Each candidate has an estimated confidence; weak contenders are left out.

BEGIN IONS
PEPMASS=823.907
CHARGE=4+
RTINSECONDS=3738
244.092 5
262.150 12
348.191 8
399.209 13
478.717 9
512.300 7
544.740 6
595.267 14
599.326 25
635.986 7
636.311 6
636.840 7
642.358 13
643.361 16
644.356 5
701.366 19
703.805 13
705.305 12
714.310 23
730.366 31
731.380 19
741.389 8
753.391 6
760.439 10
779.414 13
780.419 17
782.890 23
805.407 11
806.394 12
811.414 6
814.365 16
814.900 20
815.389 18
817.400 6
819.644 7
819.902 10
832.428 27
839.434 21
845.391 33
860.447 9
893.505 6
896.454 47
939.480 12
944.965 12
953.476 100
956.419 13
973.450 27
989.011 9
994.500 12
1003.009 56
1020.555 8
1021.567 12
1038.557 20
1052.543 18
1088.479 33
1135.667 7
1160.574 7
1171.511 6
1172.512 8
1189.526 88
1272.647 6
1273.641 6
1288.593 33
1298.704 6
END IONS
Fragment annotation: y2 at 262.150, y3 at 399.209, y5 at 599.326, y6 at 730.366, y7 at 845.391, y8 at 973.450, y9 at 1088.479, y9^2 at 544.740, y10 at 1189.526, y10^2 at 595.267, y11 at 1288.593, b3 at 244.092, b7 at 741.389, b10 at 1038.557, b12^2 at 636.840, b13^2 at 701.366, b14^2 at 782.890, b15^2 at 839.434, b16^2 at 896.454, b17^2 at 953.476, b17^3 at 635.986, b18^2 at 1003.009, b19^2 at 1052.543, b21^2 at 1160.574, y8-NH3 at 956.419, y8-NH3^2 at 478.717, y10-H2O at 1171.511, b10-H2O at 1020.555, b17-NH3^2 at 944.965, b18-NH3^2 at 994.500, p-NH3^4 at 819.644, p-NH3^4 M+1 at 819.902
Call: GEGELVRPLSPHEYINNVVTDQDMSLHSR (prob. 99%)
PTMs: none
Molecular formula: C140H222N42O48S
Calculated monoisotopic mass: 3291.5942 Da
Protein match: Myosin XVB (Myo15b, I7HPW8)
Measured neutral mass: 3291.599 Da

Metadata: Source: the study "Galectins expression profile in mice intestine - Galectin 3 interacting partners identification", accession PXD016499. The sample was prepared from Mus musculus. Jejunum enterocyte lysates (Triton X-100/NP40); lactose-agarose pull-down with on-bead trypsin/LysC digestion, or Gal3-His Ni-NTA pull-down, SDS-PAGE band, in-gel digestion, StageTip desalting; nanoLC-MS/MS on Q Exactive HF-X or Orbitrap Fusion. Sample details: strain: C57BL/6; material: jejunum enterocytes. Digestion enzyme: trypsin. Acquired with HCD fragmentation.